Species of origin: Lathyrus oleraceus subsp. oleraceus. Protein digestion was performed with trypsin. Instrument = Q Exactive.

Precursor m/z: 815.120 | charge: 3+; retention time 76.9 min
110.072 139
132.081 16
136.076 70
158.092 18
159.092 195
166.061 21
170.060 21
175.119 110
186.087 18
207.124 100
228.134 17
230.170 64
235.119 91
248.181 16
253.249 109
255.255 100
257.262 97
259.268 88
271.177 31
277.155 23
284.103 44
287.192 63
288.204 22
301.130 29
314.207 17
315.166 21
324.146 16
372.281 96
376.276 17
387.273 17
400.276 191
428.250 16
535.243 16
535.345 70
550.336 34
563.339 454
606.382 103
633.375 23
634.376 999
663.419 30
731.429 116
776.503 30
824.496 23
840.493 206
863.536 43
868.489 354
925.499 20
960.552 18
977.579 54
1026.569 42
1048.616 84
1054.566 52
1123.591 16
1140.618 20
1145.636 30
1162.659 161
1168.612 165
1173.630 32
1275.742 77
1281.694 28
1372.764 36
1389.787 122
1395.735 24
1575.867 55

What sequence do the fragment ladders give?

Precursor m/z 815.120, charge 3+, neutral mass 2442.338 Da.

The y series is read from the C-terminus and starts from water plus a proton (19.018):
y1 175.119: +156.101 = R
y2 288.204: +113.085 = L/I
y3 387.273: +99.069 = V
y4 550.336: +163.063 = Y
y5 663.419: +113.083 = L/I
y6 776.503: +113.084 = L/I
y7 863.536: +87.033 = S
y8 977.579: +114.043 = N
y9 1048.616: +71.037 = A
y10 1162.659: +114.043 = N
y11 1275.742: +113.083 = L/I
y12 1389.787: +114.045 = N
y13 1575.867: +186.080 = W
How far from the last y ion to MH+? 867.48 = a gap of unknown composition

Reading from the N-terminal end, the b series starts at a proton (1.007):
b1 287.192: +286.185 = G with the terminal +229.16
b2 400.276: +113.084 = L/I
b3 563.339: +163.063 = Y
b4 634.376: +71.037 = A
b5 731.429: +97.053 = P
b6 868.489: +137.060 = H
b7 1054.566: +186.077 = W
b8 1168.612: +114.046 = N
b9 1281.694: +113.082 = L/I
b10 1395.735: +114.041 = N

The spectrum matches [+229.1629]-GIYAPHWNINANSLLYVIR, whose calculated mass is 2442.337 Da. Caveat: nothing in these steps tells L from I.

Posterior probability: 0.99
Fragment annotation:
b4 634.376
b3 563.339
b6 868.489
a6 840.493
imm W 159.092
b2 400.276
b8 1168.612
y10 1162.659
imm H 110.072
y12 1389.787
b5 731.429
y1 175.119
a4 606.382
internal-PH-CO 207.124
a2 372.281
internal-PH 235.119
y9 1048.616
y11 1275.742
imm Y 136.076
a3 535.345
tag ion 230.170
b1 287.192
y13 1575.867
y8 977.579
b7 1054.566
y7 863.536
a7 1026.569
y12-NH3 1372.764
y4 550.336
y2-NH3 271.177
y6 776.503
y10-NH3 1145.636
y5 663.419
internal-WN 301.130
b9 1281.694
b10 1395.735
internal-IY 277.155
y2 288.204
internal-NSL 315.166
a8 1140.618
internal-NA 186.087
y8-NH3 960.552
y1-NH3 158.092
y3 387.273
internal-SLL 314.207
internal-NI 228.134
internal-PHWN 535.243
internal-NSLL 428.250
internal-HW 324.146